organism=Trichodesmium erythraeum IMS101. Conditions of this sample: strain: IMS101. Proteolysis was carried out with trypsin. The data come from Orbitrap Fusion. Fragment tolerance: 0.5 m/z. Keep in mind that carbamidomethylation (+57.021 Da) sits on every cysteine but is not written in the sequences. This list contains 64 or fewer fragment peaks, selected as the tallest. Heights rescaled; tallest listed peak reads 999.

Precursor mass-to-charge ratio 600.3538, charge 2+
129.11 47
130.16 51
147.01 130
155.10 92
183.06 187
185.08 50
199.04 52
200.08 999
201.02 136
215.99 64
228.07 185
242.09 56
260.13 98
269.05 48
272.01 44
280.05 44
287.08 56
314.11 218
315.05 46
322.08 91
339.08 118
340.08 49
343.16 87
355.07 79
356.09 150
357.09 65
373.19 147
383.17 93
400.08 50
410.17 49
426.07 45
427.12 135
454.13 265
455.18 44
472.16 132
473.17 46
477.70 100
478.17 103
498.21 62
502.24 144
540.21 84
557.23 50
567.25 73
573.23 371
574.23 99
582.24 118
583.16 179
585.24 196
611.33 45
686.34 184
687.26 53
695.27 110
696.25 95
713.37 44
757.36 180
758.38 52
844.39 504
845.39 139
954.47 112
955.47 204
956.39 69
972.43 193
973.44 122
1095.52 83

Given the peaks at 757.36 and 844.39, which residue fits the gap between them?
Here the gap is 87.03, a match for serine (S) with its residue mass of 87.03.

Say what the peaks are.
147.01: y1, 260.13: y2, 373.19: y3, 502.24: y4, 573.23: y5, 287.08: y5(2+), 686.34: y6, 757.36: y7, 844.39: y8, 972.43: y9, 228.07: b2, 356.09: b3, 129.11: y1-18, 242.09: y2-18, 954.47: y9-18, 955.47: y9-17, 477.70: y9-18(2+), 339.08: b3-17, 426.07: b4-17, 200.08: a2, 574.23: y5 isotope, 687.26: y6 isotope, 758.38: y7 isotope, 845.39: y8 isotope, 956.39: y9-17 isotope, 973.44: y9 isotope

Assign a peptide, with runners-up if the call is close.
{"NLQSAIAELIK": "99%"}

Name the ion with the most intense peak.
m/z 200.08 is assigned as a2, that is, the first 2 residues (NL), charge 1+, minus CO.